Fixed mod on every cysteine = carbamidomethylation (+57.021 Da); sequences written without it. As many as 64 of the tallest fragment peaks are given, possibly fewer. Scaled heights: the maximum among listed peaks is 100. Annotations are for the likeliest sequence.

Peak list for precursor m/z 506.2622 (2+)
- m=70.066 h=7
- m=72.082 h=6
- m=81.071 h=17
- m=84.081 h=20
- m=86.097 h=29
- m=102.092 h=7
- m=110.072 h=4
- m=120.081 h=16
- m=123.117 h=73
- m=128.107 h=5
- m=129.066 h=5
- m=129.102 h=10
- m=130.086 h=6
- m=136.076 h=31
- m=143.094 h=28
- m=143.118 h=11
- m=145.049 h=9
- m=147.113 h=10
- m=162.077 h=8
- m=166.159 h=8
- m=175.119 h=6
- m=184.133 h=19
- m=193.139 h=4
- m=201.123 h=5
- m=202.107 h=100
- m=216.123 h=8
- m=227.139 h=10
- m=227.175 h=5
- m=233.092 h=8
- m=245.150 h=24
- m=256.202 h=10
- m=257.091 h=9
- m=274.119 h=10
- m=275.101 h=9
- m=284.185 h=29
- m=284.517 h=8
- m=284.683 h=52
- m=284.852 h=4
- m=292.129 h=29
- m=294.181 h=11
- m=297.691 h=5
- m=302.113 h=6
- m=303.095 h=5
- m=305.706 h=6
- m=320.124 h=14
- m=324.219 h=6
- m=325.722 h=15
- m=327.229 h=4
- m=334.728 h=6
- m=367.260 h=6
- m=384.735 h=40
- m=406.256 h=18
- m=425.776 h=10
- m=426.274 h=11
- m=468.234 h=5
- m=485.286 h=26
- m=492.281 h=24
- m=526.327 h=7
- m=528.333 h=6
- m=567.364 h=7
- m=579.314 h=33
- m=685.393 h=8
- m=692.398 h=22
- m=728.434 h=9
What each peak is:
- y5, 579.314
- imm(Y), 136.076
- a2, 292.129
- imm(L/I), 86.097
- y4, 492.281
- y6, 692.398
- imm(K-NH3), 84.081
- imm(F), 120.081
- b2, 320.124
- y2, 294.181
- y1-H2O, 129.102
- y1, 147.113
- imm(P), 70.066
- y1-NH3, 130.086
- b2-H2O, 302.113
- a1, 129.066
- b2-NH3, 303.095
Suggested sequence: [+42.0106]-NYLSPTFK
Match confidence: tentative

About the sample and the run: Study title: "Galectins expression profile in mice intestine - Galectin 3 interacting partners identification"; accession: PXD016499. The sample was taken from Mus musculus. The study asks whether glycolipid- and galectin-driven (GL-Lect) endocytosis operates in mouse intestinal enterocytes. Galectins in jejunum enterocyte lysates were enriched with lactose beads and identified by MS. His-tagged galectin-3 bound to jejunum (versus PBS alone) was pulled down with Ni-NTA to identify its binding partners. Conditions of this sample: strain: C57BL/6; material: jejunum enterocytes. The protein sample was treated with trypsin for digestion. The fragmentation method was HCD.